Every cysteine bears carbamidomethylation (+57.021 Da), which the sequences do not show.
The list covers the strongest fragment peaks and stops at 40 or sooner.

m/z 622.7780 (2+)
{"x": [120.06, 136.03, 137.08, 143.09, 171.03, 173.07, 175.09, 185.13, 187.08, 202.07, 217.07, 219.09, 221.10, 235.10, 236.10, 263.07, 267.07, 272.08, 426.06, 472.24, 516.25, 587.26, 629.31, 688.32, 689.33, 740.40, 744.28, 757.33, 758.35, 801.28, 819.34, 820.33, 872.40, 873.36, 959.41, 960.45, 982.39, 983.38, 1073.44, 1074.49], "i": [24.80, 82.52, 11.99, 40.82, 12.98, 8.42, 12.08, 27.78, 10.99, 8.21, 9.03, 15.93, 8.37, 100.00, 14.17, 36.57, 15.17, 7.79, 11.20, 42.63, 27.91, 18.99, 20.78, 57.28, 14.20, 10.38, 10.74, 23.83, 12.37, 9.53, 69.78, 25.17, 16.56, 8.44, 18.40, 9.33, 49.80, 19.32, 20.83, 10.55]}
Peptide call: DFYMTDSISR(+10)
P(correct): 0.99
PTMs: a heavy SILAC label on R10
Formula: C47[13C]6H79N9[15N]4O19S
Calculated monoisotopic mass: 1243.5419 Da
Precursor error: -0.3 ppm
Intensity explained: 63%
From protein: NADH-ubiquinone oxidoreductase 75 kDa subunit, mitochondrial (NDUFS1, P28331)
Position in protein: 693-702
Taxon: Homo sapiens
Observed mass: 1243.541 Da
Stretches of unproven order: D1-F2, S7-I8
Fragment assignments: 120.06 Imm-F, 136.03 Imm-Y, 185.13 y1, 235.10 a2, 263.07 b2, 272.08 y2, 426.06 b3, 472.24 y4, 587.26 y5, 688.32 y6, 689.33 y6 iso1, 801.28 y7-H2O, 819.34 y7, 820.33 y7 iso1, 982.39 y8, 983.38 y8 iso1

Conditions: The sample under study is from Homo sapiens. MS/MS acquired on Orbitrap Fusion. Fragment tolerance: 0.5 m/z.